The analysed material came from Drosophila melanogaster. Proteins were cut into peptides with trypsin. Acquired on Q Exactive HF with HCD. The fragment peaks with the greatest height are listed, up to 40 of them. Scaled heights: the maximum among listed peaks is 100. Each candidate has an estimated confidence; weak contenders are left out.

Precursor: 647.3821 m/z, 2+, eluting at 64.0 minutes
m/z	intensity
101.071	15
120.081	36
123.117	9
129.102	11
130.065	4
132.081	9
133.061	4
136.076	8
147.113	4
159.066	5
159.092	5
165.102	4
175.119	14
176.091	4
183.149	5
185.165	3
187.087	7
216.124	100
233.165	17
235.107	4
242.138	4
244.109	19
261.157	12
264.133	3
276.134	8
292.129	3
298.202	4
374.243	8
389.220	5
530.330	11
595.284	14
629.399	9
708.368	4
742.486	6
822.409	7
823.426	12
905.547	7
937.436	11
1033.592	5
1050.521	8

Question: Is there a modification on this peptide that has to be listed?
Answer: The answer is no.

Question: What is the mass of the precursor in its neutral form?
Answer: A neutral mass of 1292.750 Da follows from (m/z − 1.00728) × 2.

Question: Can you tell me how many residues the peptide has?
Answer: Number of residues: 11.

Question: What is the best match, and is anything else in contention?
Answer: LFQYIVGVLNK [very strong]

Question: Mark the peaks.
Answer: Q immonium (101.071), F immonium (120.081), y1-18 (129.102), Y immonium (136.076), y1 (147.113), a2 (233.165), b2 (261.157), y3 (374.243), b3 (389.220), y5 (530.330), y6 (629.399), y7 (742.486), y8 (905.547)

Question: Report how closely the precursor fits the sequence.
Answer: Taking 647.3819 as the calculated m/z, the error equals +0.3 ppm.

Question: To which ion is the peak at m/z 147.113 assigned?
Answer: The identity of the m/z 147.113 peak is y1: the last residue (K), charge 1+.

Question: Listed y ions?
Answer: y1, y3, y5, y6, y7 and y8.

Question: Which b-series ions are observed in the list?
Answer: b2 and b3.